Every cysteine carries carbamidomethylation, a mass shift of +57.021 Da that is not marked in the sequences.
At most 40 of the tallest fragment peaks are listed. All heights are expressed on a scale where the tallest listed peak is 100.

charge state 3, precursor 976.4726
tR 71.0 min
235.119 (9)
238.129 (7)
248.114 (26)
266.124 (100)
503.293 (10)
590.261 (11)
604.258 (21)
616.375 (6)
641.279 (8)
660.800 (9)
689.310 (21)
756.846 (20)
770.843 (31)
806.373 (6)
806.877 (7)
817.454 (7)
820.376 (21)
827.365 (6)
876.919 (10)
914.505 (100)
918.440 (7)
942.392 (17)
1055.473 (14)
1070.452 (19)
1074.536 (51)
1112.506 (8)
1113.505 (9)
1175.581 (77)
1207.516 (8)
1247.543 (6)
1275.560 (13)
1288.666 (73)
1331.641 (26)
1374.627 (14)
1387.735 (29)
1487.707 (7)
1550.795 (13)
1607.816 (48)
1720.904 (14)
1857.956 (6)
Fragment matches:
| m/z | ion |
|---|---|
| 503.293 | y5 |
| 616.375 | y6 |
| 817.454 | y8 |
| 914.505 | y9 |
| 1074.536 | y10 |
| 1175.581 | y11 |
| 1288.666 | y12 |
| 1387.735 | y13 |
| 1550.795 | y14 |
| 1607.816 | y15 |
| 1720.904 | y16 |
| 1857.956 | y17 |
| 1331.641 | y23 2+ |
| 266.124 | b3 |
| 827.365 | b7 |
| 1070.452 | b9 |
| 1207.516 | b10 |
| 604.258 | b10 2+ |
| 660.800 | b11 2+ |
| 689.310 | b12 2+ |
| 770.843 | b13 2+ |
| 820.376 | b14 2+ |
| 876.919 | b15 2+ |
| 248.114 | b3-H2O |
| 918.440 | b16-H2O 2+ |
| 238.129 | a3 |
| 235.119 | int(HP) |
Candidates, best first:
- AGHPFMWNEHLGYVLTCPSNLGTGLR [almost certain, 99%]
Molecular formula: C131H195N37O36S2; Mass error: -1.6 ppm; Source protein: Creatine kinase M-type (Ckm, P07310); Location: 267-292; Species: Mus musculus; Measured neutral mass: 2926.396 Da

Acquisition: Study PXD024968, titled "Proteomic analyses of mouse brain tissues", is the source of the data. The sample was obtained from Mus musculus. The proteins underwent trypsin digestion. The peptide ions were fragmented by HCD; the mass spectrometer was Q Exactive HF.